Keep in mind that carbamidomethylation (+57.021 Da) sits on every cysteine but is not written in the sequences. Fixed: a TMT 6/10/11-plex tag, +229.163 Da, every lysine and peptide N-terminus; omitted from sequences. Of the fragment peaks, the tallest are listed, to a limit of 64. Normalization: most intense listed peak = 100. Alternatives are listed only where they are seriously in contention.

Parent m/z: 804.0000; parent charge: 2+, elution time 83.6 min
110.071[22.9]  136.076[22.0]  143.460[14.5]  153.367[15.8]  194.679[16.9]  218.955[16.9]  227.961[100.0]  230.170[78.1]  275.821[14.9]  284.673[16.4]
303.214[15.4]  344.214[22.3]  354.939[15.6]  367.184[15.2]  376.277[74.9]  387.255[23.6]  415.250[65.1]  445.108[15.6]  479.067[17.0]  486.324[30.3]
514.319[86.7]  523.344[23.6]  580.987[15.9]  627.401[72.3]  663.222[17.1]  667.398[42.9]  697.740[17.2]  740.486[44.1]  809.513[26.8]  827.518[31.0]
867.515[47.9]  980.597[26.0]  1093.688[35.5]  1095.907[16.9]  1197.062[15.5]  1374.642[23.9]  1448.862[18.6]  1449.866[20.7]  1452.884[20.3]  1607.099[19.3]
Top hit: NAVLLSIGSFK
ID confidence: 99%
Other possibilities: -
Intensity explained: 59% | Precursor neutral mass: 1605.985 Da
Ion assignments: 376.28 = y1 | 523.34 = y2 | 667.40 = y4 | 867.52 = y6 | 980.60 = y7 | 1093.69 = y8 | 344.21 = b1 | 415.25 = b2 | 514.32 = b3 | 627.40 = b4 | 740.49 = b5 | 827.52 = b6 | 809.51 = b6-H2O | 387.26 = a2 | 486.32 = a3 | 230.17 = tag ion

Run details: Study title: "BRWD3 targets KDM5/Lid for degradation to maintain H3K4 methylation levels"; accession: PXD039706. Source species: Drosophila melanogaster. Experimental condition: material: embryos; time: 18-24 h after egg laying; extract: anti-HA immunoprecipitation; mixed conditions: BRWD3-HA IP and Oregon-R control IP, 3 replicates each. The proteins had been digested by trypsin. MS2 spectra: HCD, acquired on Orbitrap Fusion.